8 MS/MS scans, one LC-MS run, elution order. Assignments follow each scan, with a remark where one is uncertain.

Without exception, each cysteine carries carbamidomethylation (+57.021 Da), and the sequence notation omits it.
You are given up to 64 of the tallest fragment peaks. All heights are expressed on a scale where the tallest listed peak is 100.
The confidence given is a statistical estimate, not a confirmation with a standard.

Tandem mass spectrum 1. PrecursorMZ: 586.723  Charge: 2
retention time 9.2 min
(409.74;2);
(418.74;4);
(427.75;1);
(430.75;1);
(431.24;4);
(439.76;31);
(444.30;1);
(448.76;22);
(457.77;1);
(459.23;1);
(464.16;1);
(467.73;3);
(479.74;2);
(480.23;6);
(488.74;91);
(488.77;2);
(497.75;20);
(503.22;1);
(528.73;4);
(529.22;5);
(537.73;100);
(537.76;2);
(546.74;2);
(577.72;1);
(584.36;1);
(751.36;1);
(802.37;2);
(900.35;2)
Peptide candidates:
1) S(ph)RS(ph)AS(ph)LRR | high
Chemical formula: C36H72N17O21P3; Calculated mass: 1171.4302 Da
Explained peaks: 444.30 -> y3 | 464.16 -> b4-98 | 503.22 -> y7^2+ | 537.73 -> parent-98^2+ | 577.72 -> parent-18^2+ | 584.36 -> y5-98 | 751.36 -> y6-98 | 900.35 -> b7-98

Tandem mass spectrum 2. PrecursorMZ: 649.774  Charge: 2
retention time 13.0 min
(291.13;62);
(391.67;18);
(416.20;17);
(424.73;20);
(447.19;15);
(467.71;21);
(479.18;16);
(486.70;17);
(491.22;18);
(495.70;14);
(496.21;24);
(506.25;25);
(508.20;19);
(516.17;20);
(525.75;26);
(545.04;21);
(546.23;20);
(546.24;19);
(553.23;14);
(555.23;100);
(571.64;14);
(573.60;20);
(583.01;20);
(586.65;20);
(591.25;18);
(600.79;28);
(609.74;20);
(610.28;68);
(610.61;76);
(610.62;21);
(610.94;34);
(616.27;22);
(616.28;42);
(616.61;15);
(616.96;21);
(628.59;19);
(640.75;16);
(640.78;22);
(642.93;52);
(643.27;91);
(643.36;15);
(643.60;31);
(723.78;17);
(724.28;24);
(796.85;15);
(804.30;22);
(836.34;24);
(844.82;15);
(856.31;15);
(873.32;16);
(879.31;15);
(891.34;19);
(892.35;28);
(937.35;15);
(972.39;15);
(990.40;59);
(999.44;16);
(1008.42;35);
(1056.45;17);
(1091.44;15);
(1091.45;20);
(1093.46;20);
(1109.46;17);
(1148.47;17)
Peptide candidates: no peptide assigned

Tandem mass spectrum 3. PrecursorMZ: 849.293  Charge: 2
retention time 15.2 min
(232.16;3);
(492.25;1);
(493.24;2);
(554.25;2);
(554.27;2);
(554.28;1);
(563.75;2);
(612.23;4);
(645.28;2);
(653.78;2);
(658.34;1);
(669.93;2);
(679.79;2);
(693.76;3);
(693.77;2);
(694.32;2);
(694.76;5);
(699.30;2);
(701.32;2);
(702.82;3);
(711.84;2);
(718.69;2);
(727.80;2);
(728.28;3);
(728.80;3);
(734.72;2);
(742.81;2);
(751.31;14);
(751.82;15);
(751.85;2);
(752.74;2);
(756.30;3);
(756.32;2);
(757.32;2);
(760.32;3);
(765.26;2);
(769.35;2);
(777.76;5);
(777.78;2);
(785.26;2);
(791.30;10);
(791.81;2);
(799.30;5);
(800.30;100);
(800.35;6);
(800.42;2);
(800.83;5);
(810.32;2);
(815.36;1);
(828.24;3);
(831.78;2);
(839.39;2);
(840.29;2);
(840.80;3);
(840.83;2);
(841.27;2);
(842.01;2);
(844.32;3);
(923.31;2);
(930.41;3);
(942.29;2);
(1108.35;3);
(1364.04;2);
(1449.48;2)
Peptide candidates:
1) SGS(ph)YSGRS(ph)PS(ph)PYGR | low
2) S(ph)GSYSGRS(ph)PS(ph)PYGR | very low
3) SGSY(ph)SGRS(ph)PS(ph)PYGR | very low
Explained peaks (best match): 492.25 -> y4 | 612.23 -> y10^2+ | 658.34 -> y6-98 | 693.76 -> y11^2+ | 728.28 -> y12-98^2+ | 756.32 -> y6 | 800.30 -> parent-98^2+ | 840.29 -> parent-18^2+ | 844.32 -> b8-98 | 923.31 -> y7 | 942.29 -> b8 | 1108.35 -> b10-98

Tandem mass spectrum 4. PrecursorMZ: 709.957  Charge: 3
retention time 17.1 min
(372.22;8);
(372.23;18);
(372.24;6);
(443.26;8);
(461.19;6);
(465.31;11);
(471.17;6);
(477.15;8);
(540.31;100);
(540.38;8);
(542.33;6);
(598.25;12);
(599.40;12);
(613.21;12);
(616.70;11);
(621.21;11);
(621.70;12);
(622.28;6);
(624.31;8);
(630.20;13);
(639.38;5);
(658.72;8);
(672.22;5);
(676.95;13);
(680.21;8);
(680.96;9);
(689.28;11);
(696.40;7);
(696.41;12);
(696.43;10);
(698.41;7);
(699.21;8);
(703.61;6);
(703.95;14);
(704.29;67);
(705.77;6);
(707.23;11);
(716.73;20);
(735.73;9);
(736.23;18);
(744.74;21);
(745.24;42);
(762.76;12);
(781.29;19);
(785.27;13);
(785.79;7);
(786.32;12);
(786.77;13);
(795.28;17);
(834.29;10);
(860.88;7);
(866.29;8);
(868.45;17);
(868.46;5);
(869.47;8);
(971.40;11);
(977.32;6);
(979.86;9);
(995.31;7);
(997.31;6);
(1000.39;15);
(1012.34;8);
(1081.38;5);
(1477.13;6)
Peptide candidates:
1) QGSEHTY(ph)ESCGDGVPAPQK via the M+1 peak | medium
2) QGS(ph)EHTYESCGDGVPAPQK via the M+1 peak | very low
3) QGSEHT(ph)YESCGDGVPAPQK via the M+1 peak | very low
Explained peaks (best match): 372.23 -> y3 | 443.26 -> y4 | 540.31 -> y5 | 621.21 -> b10-18^2+ | 621.70 -> b10-17^2+ | 630.20 -> b10^2+ | 639.38 -> y6 | 658.72 -> b11^2+ | 696.40 -> y7 | 703.61 -> parent-18^3+ | 703.95 -> parent-17^3+ | 704.29 -> parent-17^3+ M+1 | 707.23 -> b12-18^2+ | 735.73 -> b13-18^2+ | 736.23 -> b13-17^2+ | 744.74 -> b13^2+ | 745.24 -> b13^2+ M+1 | 785.27 -> b14-18^2+ | 786.32 -> y14-17^2+ | 834.29 -> b15-17^2+ | 868.45 -> y9 | 971.40 -> y17^2+ | 995.31 -> b8-17 | 1012.34 -> b8

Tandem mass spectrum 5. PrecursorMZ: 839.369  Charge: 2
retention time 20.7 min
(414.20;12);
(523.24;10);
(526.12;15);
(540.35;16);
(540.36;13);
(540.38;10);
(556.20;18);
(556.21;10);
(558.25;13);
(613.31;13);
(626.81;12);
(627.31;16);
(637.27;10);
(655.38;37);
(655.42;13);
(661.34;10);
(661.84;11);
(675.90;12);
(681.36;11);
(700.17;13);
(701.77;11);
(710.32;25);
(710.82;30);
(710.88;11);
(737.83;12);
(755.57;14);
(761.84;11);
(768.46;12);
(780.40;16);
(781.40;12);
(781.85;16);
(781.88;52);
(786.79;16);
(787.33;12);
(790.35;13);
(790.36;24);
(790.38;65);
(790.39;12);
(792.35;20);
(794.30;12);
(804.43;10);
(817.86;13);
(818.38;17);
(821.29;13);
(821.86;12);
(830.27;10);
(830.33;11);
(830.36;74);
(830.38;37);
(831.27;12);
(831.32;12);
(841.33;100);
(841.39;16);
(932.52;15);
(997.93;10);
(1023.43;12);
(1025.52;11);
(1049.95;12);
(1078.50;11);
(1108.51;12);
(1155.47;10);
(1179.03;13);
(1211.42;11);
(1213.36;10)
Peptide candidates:
1) EEPS(ph)EEEIDAPKPK | medium
Explained peaks: 540.35 -> y5 | 655.38 -> y6 | 661.34 -> y12-98^2+ | 661.84 -> y12-98^2+ M+1 | 710.32 -> y12^2+ | 768.46 -> y7 | 790.38 -> parent-98^2+ | 830.36 -> parent-18^2+

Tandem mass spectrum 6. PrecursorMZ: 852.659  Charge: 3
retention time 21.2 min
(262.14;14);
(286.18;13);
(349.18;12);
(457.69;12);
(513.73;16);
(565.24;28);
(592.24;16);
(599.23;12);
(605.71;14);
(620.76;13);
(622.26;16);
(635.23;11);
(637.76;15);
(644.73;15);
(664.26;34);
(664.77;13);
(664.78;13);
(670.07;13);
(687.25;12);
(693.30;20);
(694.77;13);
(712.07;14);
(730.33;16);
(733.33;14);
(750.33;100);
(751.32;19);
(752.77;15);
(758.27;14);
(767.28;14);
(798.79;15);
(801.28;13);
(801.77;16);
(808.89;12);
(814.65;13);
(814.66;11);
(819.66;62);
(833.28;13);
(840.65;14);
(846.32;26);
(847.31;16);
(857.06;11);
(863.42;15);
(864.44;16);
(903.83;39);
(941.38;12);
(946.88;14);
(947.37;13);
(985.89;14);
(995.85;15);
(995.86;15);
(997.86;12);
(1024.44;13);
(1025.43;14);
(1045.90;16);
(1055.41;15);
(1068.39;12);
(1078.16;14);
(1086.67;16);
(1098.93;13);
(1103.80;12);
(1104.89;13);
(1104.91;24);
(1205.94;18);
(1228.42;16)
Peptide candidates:
1) ERDSELS(ph)DTDSGCCLGQSESDK via the M+1 peak | medium
2) ERDSELSDTDS(ph)GCCLGQSESDK via the M+1 peak | very low
Explained peaks (best match): 262.14 -> y2 | 457.69 -> b8-98^2+ | 565.24 -> y5 | 592.24 -> y10^2+ | 599.23 -> b5-18 | 605.71 -> b10-18^2+ | 620.76 -> y11^2+ | 637.76 -> b12-98^2+ | 664.26 -> y12^2+ | 693.30 -> y6 | 730.33 -> b6 | 750.33 -> y7 | 819.66 -> parent-98^3+ | 846.32 -> parent-18^3+ | 863.42 -> y8 | 946.88 -> b17-98^2+ | 995.86 -> b17^2+ | 1228.42 -> b10

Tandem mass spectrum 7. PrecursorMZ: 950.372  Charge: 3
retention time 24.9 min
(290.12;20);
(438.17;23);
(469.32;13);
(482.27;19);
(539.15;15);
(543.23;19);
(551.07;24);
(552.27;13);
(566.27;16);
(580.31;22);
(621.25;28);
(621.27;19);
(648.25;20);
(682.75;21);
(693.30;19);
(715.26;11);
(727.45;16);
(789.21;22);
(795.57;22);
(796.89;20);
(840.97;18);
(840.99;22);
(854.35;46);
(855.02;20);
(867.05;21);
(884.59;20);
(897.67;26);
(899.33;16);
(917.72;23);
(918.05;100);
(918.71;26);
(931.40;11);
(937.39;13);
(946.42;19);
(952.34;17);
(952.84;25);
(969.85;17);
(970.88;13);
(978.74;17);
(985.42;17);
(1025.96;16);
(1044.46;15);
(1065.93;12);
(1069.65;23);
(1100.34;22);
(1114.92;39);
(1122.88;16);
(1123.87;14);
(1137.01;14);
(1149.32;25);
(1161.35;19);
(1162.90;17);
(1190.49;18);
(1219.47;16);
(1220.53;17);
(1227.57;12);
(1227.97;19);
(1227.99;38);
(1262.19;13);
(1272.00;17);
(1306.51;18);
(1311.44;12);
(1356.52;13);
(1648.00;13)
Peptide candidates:
1) GYSSPEPDIQDSSGS(ph)EAQS(ph)VKPS(ph)TR | very low
2) GYSSPEPDIQDSSGSEAQS(ph)VKPS(ph)T(ph)R | very low
3) GYSSPEPDIQDSSGS(ph)EAQS(ph)VKPST(ph)R | very low
Explained peaks (best match): 290.12 -> b3-18 | 621.25 -> b6 | 715.26 -> y11^2+ | 946.42 -> b9 | 952.34 -> y16^2+ | 952.84 -> y16^2+ M+1 | 1065.93 -> y19-98^2+ | 1114.92 -> y19^2+ | 1227.97 -> y21^2+

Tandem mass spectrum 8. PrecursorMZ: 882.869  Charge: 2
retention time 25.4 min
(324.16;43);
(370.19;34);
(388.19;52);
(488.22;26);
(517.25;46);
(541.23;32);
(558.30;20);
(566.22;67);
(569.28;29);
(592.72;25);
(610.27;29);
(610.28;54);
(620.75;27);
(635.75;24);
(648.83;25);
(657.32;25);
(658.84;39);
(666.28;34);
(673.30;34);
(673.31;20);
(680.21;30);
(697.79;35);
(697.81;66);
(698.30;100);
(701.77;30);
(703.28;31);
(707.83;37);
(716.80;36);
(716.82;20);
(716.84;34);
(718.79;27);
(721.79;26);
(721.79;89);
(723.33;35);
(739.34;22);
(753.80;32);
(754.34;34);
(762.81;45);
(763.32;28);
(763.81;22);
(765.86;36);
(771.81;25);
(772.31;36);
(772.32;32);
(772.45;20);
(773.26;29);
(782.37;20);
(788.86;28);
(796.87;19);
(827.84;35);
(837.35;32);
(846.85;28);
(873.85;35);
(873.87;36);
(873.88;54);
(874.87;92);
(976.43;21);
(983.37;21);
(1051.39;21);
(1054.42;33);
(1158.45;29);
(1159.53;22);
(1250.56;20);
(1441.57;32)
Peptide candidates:
1) RAGMTSS(ph)PDATTGQTFG | medium
2) RAGMTS(ph)SPDATTGQTFG | very low
Explained peaks (best match): 517.25 -> b5 | 610.28 -> y6 | 673.31 -> b7-98 | 762.81 -> b15-18^2+ | 771.81 -> b15^2+ | 772.31 -> b15^2+ M+1 | 772.32 -> b15^2+ M+1 | 782.37 -> y8 | 873.87 -> parent-18^2+ | 976.43 -> y10-18 | 983.37 -> b9 | 1054.42 -> b10 | 1441.57 -> b14

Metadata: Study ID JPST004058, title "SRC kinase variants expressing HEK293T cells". The sample was prepared from Homo sapiens. Sample details: strain: HEK293T; material: cell lysate; extract: TiO2 phosphopeptide enrichment. Digestion: trypsin.